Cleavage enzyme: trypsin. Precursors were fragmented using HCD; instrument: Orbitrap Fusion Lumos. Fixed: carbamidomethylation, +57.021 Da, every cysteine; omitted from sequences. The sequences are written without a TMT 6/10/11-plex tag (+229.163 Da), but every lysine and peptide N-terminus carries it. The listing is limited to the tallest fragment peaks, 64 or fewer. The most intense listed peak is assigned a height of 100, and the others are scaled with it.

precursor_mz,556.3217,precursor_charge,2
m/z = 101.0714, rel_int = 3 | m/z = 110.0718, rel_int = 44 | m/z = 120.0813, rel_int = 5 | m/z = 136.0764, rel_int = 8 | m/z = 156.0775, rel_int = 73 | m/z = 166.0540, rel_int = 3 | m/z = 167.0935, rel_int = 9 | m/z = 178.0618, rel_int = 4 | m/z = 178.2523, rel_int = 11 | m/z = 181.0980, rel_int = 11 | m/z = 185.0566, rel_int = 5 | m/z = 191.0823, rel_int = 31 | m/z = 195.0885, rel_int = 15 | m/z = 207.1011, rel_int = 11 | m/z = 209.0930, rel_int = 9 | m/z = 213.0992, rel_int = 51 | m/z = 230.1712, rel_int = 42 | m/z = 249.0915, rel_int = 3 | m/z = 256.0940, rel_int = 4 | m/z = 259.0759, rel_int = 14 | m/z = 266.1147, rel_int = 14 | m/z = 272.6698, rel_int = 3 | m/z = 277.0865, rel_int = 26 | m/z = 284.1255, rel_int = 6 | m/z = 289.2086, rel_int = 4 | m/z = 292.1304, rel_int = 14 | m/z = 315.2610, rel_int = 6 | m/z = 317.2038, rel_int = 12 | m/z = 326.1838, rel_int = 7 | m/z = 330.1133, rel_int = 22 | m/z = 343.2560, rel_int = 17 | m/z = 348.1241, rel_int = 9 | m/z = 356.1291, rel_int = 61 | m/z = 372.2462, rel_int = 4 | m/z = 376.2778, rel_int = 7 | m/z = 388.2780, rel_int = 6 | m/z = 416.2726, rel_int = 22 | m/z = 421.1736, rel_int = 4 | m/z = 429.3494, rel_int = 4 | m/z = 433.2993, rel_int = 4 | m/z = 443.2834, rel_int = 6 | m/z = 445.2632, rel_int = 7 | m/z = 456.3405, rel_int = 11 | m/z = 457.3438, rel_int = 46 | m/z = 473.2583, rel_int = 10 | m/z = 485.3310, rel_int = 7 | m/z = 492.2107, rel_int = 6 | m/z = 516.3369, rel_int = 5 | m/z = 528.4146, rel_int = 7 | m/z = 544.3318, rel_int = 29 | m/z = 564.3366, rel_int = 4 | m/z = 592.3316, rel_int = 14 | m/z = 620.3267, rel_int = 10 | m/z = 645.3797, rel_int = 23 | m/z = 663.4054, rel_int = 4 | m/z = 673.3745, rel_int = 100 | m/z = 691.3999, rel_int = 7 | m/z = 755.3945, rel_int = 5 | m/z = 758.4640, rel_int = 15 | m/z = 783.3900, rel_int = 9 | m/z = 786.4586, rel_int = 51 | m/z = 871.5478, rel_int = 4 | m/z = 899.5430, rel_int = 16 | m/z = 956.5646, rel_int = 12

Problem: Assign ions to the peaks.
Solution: 673.3745 is b(4); 156.0775 is y(1); 786.4586 is b(5); 213.0992 is y(2); 110.0718 is imm(H); 230.1712 is whole tag; 544.3318 is b(3); 645.3797 is a(4); 416.2726 is b(2); 899.5430 is b(6); 195.0885 is y(2)-H2O; 758.4640 is a(5); 317.2038 is b(1); 956.5646 is b(7); 326.1838 is y(3); 388.2780 is a(2); 516.3369 is a(3); 871.5478 is a(6); 289.2086 is a(1); 101.0714 is imm(Q)

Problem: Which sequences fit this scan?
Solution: SVQELLGH - 0.99